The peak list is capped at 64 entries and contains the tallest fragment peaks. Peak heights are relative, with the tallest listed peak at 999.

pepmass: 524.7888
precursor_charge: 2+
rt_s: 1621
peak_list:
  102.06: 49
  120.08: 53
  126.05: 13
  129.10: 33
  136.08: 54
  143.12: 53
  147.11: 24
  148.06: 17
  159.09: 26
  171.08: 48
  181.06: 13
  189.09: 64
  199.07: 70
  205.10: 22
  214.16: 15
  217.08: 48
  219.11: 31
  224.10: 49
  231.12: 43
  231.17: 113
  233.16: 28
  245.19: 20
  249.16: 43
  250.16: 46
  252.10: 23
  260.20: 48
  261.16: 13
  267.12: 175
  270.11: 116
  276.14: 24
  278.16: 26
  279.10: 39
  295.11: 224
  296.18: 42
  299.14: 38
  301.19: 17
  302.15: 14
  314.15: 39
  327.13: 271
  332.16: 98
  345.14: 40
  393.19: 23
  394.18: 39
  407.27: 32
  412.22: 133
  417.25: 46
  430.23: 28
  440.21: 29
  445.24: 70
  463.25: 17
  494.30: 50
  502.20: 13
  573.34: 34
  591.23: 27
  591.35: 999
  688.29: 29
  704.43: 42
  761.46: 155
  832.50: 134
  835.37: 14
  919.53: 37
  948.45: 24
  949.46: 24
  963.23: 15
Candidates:
* ESAGIPSFLK - confident, 99%
Modifications: none
Monoisotopic mass: 1047.5601 Da
Cleavages seen: 9 of 9
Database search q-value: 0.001
Stretches of unproven order: none
Identified fragments: a1 at 102.06, F immonium at 120.08, y1-H2O at 129.10, y1 at 147.11, a2 at 189.09, b2-H2O at 199.07, b2 at 217.08, internal-FL-CO at 233.16, y2 at 260.20, internal-FL at 261.16, b3-H2O at 270.11, y5++ at 296.18, internal-PSF-H2O at 314.15, b4-H2O at 327.13, internal-PSF at 332.16, b4 at 345.14, y3 at 407.27, b5-H2O at 440.21, internal-IPSF at 445.24, y4 at 494.30, y5-H2O at 573.34, y5 at 591.35, y7 at 761.46, y8 at 832.50, y9 at 919.53

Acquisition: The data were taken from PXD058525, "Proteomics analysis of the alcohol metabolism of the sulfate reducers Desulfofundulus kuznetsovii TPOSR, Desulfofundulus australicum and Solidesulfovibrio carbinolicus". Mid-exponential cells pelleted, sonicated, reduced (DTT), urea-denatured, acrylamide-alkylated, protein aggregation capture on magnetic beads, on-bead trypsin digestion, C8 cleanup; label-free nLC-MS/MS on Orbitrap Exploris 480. Conditions of this sample: organism: Desulfofundulus kuznetsovii; strain: TPOSR; material: cells; genotype: wild type; treatment: electron donor: butanol; dose: 5 mM; medium: sulfate basal medium with cobalt and vitamin B12; time: mid-exponential phase; setting: 55 °C. Proteolysis: trypsin. The peptide ions were fragmented by HCD; the mass spectrometer was Orbitrap Exploris 480.